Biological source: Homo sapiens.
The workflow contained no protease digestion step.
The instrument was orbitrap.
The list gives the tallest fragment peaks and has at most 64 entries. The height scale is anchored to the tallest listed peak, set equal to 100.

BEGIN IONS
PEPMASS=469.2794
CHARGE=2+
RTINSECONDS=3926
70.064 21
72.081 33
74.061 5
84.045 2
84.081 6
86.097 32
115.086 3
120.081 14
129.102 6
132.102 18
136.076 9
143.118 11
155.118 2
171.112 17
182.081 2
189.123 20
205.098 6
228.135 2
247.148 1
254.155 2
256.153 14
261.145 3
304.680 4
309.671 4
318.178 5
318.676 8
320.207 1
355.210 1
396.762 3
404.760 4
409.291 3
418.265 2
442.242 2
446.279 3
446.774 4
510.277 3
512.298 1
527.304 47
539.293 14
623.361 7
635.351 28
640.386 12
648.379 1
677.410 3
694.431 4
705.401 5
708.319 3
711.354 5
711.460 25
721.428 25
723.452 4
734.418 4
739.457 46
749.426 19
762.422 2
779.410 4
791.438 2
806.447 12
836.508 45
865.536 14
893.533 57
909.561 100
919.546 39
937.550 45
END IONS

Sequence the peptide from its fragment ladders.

The uncharged mass of the precursor at m/z 469.2794 (2+) is 936.544 Da.

y series, reading in from the C-terminus, initial value water plus a proton (19.018):
y1 132.102: +113.084 = L/I
y2 189.123: +57.021 = G
y ion 739.457: +550.334 = an unassigned stretch
y ion 836.508: +97.051 = P
Subtracting the last y ion from MH+: 101.04 = T

b fragments, read from the N-terminus, starting with one proton (1.007):
b ion 355.210: +354.203 = an unassigned stretch
b ion 442.242: +87.032 = S
b ion 539.293: +97.051 = P
b ion 749.426: +210.133 = tentatively L/I + P, order unknown
b ion 806.447: +57.021 = G
From the last b ion to the whole peptide (MH+ - H2O): 113.09 = L/I

b 355.210 plus y 739.457 differs from the neutral mass plus two protons by 156.11 = R

Together the steps give TPRSP[210.133]GL, with each open stretch written as its mass. L is written for L/I.

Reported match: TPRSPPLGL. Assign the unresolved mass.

210.133 = PL (calculated 210.137)
The peptide's calculated mass is 936.539 Da.

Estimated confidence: high, 99%
Ion assignments:
70.064: immonium P
74.061: a1
86.097: immonium L/I
132.102: y1
171.112: a2
189.123: y2
261.145: b5-H2O 2+
309.671: b6-H2O 2+
318.676: b6 2+
355.210: b3
442.242: b4
539.293: b5
648.379: PRSPPL internal
721.428: y7-H2O
739.457: y7
749.426: b7
806.447: b8
836.508: y8
937.550: precursor